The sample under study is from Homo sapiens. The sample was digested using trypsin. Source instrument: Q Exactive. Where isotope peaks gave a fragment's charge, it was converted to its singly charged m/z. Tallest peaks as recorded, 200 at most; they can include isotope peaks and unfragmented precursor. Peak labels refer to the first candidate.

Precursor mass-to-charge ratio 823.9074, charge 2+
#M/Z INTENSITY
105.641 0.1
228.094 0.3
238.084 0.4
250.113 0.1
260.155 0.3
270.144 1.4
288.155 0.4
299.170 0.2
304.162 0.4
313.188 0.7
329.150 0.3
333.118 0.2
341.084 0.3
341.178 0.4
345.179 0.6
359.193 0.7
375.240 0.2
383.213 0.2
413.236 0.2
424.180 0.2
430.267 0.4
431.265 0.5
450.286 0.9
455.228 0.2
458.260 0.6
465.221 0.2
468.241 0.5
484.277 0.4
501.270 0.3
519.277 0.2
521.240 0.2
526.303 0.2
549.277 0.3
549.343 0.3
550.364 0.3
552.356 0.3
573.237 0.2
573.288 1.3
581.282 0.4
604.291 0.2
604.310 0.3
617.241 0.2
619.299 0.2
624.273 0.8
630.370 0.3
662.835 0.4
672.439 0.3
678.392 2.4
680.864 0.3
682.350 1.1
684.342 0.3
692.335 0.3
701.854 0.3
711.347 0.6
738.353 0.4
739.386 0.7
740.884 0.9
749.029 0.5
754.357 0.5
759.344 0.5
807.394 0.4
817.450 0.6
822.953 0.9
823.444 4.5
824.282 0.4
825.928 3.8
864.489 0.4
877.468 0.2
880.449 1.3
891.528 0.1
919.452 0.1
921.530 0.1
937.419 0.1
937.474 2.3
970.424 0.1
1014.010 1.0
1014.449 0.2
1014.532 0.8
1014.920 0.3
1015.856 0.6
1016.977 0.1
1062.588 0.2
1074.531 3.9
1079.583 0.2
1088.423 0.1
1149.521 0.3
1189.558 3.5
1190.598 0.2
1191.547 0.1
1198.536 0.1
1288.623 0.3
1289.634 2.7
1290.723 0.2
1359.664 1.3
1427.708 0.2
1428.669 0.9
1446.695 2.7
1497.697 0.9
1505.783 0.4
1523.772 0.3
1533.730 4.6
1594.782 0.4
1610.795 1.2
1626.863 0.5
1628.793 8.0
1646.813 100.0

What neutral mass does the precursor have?
The calculation (m/z − 1.00728) × 2 returns 1645.800 Da.

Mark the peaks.
mz,ion
450.286,y3
678.392,y5
880.449,y7
937.474,y8
1074.531,y9
1189.558,y10
1288.623,y11
1359.664,y12
1446.695,y13
1533.730,y14
288.155,b3
359.193,b4
458.260,b5
573.288,b6
270.144,b3-H2O
341.178,b4-H2O
692.335,b7-H2O
430.267,a5
1646.813,precursor

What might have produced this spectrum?
LSSAVDHGSDEVKFR - 0.99

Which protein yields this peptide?
T-complex protein 1 subunit beta (CCT2, P78371), residues 142 to 156.

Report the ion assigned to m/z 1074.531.
The ion observed at m/z 1074.531 is y9. It represents the last 9 residues (HGSDEVKFR), charge 1+.

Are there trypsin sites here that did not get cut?
1, after K13.

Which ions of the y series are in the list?
y3, y5, y7, y8, y9, y10, y11, y12, y13 and y14.